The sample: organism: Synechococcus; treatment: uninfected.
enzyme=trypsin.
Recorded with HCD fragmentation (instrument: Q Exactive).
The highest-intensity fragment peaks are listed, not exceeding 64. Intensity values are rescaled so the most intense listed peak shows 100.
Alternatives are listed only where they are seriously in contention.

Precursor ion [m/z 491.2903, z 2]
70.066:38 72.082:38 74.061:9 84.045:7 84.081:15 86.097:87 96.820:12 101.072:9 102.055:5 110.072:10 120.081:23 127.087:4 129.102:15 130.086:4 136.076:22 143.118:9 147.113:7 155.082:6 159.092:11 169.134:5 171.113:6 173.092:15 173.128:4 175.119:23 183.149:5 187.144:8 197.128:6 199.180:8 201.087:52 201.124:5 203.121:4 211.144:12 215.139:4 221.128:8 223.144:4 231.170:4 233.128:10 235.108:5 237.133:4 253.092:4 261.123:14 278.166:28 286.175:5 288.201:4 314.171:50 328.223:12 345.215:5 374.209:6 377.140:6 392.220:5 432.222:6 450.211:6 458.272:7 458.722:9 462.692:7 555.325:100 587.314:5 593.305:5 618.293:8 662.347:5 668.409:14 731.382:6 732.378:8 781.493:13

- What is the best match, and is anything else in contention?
  AELLPPVSR (99%)

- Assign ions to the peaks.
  {"175.119": "y1+", "458.272": "y4+", "555.325": "y5+", "278.166": "y5++", "668.409": "y6+", "781.493": "y7+", "201.087": "b2+", "314.171": "b3+", "221.128": "y4-NH3++", "173.092": "a2+", "286.175": "a3+", "169.134": "internal-PV-CO", "183.149": "internal-LP-CO", "197.128": "internal-PV", "211.144": "internal-LP", "70.066": "immonium P", "72.082": "immonium V", "84.045": "immonium E-H2O", "86.097": "immonium L/I", "102.055": "immonium E"}

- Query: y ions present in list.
  y1, y4, y5, y6 and y7.